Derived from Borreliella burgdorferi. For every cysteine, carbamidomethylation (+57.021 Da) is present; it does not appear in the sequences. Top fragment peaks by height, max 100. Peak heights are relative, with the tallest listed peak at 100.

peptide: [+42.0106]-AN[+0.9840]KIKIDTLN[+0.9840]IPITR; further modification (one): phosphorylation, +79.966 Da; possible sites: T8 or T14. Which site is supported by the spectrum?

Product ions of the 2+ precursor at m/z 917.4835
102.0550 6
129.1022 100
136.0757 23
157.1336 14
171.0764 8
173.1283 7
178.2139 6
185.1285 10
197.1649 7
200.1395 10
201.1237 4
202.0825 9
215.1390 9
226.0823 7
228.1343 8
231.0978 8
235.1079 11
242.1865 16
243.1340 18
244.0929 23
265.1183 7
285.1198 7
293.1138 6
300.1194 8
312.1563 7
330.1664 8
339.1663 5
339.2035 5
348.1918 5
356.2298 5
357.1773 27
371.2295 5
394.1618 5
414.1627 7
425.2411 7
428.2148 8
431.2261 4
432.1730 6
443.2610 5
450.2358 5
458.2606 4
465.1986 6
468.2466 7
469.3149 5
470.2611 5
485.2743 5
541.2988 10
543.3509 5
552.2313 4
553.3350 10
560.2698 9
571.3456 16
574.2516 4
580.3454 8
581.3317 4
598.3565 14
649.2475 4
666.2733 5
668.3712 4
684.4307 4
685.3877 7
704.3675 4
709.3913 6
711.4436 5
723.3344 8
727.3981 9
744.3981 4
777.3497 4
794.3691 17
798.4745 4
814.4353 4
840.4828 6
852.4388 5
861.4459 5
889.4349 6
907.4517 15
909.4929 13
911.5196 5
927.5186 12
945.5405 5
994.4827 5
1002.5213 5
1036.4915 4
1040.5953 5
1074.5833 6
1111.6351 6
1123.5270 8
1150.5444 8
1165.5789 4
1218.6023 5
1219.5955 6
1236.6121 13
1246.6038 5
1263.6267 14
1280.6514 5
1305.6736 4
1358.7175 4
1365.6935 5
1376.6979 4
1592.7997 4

Judged by y(6) at 794.3691, y(7) at 907.4517 and b(8) at 927.5186, the fit is to T14 and not to T8. The modification is located at T14, i.e. [+42.0106]-AN[+0.9840]KIKIDTLN[+0.9840]IPIT[+79.9663]R.

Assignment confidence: probable, 85%
Assignments: y(6) at 794.3691, y(7) at 907.4517, y(9) at 1123.5270, y(10) at 1236.6121, b(3) at 357.1773, b(4) at 470.2611, b(5) at 598.3565, b(6) at 711.4436, b(8) at 927.5186, b(9) at 1040.5953, y(3)-98 at 371.2295, y(6)-17 at 777.3497, y(7)-18 at 889.4349, y(10)-18 at 1218.6023, y(10)-17 at 1219.5955, y(14)-17^2+ at 852.4388, b(3)-18 at 339.1663, b(5)-18 at 580.3454, b(5)-17 at 581.3317, b(8)-18 at 909.4929, int. IDT-18 at 312.1563, int. IDT at 330.1664, int. KIDT at 458.2606